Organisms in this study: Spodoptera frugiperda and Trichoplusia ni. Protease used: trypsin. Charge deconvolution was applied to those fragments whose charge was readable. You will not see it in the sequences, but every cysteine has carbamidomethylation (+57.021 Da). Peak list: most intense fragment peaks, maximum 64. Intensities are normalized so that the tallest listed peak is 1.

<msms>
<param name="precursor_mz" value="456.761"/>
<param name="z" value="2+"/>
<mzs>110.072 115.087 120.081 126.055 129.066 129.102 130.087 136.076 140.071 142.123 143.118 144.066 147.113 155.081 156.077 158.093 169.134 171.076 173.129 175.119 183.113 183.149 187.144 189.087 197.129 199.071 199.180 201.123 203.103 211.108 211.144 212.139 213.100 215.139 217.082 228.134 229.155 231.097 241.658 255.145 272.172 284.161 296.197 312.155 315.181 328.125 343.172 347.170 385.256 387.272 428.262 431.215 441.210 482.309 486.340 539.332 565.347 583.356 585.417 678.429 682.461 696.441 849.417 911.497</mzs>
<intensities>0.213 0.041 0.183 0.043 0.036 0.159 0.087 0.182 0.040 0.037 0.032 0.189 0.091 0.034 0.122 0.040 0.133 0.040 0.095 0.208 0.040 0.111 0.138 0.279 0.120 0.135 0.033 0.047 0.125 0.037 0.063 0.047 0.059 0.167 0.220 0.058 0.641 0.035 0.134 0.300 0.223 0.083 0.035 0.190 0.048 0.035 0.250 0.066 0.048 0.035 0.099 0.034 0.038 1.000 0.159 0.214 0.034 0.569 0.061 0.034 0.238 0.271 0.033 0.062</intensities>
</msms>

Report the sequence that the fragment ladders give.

Precursor m/z 456.761, charge 2+, neutral mass 911.507 Da.

We read the y series from the C-terminus, starting from water plus a proton (19.018):
y1 175.119: +156.101 = R
y2 272.172: +97.053 = P
y3 385.256: +113.084 = L/I
y4 482.309: +97.053 = P
y5 583.356: +101.047 = T
y6 696.441: +113.085 = L/I
Final y -> MH+: 216.07 = a gap that could be D + T, or E + S

Start at 1.007 (a proton) and follow the b series from the N-terminus:
b2 217.082: +216.075 = a gap that could be D + T, or E + S
b4 431.215: +214.133 = a gap that could be L/I + T

That gives <gap 216.075>LTPLPR; these steps do not settle the rest. Each L may be isoleucine.

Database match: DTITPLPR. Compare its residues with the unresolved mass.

216.075 = DT (calculated 216.075)
The peptide's calculated mass is 911.508 Da.

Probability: 99%
Fragment annotation:
158.093 → y1-NH3
175.119 → y1
183.149 → internal PL-CO
187.144 → internal TI-CO
189.087 → a2
197.129 → internal TI-H2O
199.071 → b2-H2O
211.144 → internal PL
215.139 → internal TI
217.082 → b2
241.658 → y4(2+)
255.145 → y2-NH3
272.172 → y2
312.155 → b3-H2O
385.256 → y3
431.215 → b4
482.309 → y4
565.347 → y5-H2O
583.356 → y5
678.429 → y6-H2O
696.441 → y6